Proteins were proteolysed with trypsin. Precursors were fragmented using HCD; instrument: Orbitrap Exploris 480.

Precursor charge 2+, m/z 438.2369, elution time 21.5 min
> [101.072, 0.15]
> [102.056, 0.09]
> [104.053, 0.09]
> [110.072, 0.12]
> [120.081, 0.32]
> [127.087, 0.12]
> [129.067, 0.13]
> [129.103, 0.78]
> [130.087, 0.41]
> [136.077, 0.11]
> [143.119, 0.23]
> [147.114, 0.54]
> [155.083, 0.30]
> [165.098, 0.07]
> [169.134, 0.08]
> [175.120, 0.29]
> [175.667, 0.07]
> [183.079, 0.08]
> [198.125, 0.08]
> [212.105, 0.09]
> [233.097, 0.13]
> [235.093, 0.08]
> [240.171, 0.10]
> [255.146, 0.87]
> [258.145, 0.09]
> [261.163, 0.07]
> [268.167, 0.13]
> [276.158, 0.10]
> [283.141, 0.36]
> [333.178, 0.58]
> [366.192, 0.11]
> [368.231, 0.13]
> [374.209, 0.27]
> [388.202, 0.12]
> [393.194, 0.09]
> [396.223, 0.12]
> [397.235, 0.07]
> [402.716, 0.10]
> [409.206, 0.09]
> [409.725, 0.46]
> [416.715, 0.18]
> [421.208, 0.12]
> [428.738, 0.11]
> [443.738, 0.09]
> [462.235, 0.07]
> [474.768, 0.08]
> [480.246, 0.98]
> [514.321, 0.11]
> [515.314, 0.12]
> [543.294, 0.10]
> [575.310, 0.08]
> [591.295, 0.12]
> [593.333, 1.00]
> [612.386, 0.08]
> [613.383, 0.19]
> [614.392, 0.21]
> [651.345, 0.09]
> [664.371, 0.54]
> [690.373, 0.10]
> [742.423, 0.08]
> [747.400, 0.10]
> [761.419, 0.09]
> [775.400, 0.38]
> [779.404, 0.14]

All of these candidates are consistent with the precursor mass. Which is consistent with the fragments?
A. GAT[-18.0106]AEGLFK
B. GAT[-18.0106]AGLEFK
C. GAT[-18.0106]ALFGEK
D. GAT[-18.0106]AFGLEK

The answer is GAT[-18.0106]ALFGEK, option C. The b and y ions that match come to 9 for A, 9 for B, 14 for C and 10 for D.

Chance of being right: 0.90
Marked peaks:
m/z 147.114: y1
m/z 276.158: y2
m/z 333.178: y3
m/z 480.246: y4
m/z 593.333: y5
m/z 664.371: y6
m/z 747.400: y7
m/z 374.209: y7++
m/z 409.725: y8++
m/z 129.067: b2
m/z 212.105: b3
m/z 283.141: b4
m/z 396.223: b5
m/z 543.294: b6
m/z 129.103: y1-H2O
m/z 130.087: y1-NH3
m/z 258.145: y2-H2O
m/z 462.235: y4-H2O
m/z 101.072: a2
m/z 255.146: a4
m/z 368.231: a5
m/z 127.087: int AT[-18.0106]-CO
m/z 155.083: int AT[-18.0106]
m/z 261.163: int LF
m/z 268.167: int T[-18.0106]AL
m/z 102.056: Imm-E
m/z 120.081: Imm-F